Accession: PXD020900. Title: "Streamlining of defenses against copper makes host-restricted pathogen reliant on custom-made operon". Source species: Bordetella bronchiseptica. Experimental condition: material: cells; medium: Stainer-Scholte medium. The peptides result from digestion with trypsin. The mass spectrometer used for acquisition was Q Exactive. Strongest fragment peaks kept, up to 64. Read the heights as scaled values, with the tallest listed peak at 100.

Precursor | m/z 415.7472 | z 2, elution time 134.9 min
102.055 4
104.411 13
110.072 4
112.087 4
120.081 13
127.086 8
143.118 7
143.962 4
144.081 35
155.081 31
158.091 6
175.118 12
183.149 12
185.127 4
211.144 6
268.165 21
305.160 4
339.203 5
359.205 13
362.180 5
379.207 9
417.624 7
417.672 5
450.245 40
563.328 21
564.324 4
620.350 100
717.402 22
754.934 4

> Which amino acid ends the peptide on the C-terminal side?
Arginine, written R.

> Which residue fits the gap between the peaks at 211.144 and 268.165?
The gap comes to 57.021. The residue that fits is glycine (G), residue mass 57.021.

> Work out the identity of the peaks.
175.12  y1+ +R
379.21  y3+ +GF
450.25  y4+ +A
563.33  y5+ +L
620.35  y6+ +G
717.40  y7+ +P
359.21  y7++
211.14  b2+ +LP
268.17  b3+ +G
158.09  y1-NH3+
305.16  y2-NH3+
362.18  y3-NH3+
183.15  a2+
127.09  internal PG-CO
155.08  internal PG
185.13  internal LA
339.20  internal PGLA
112.09  R-NH3 immonium
120.08  F immonium

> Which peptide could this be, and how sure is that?
LPGLAGFR
Posterior probability: 99%
Alternatives: -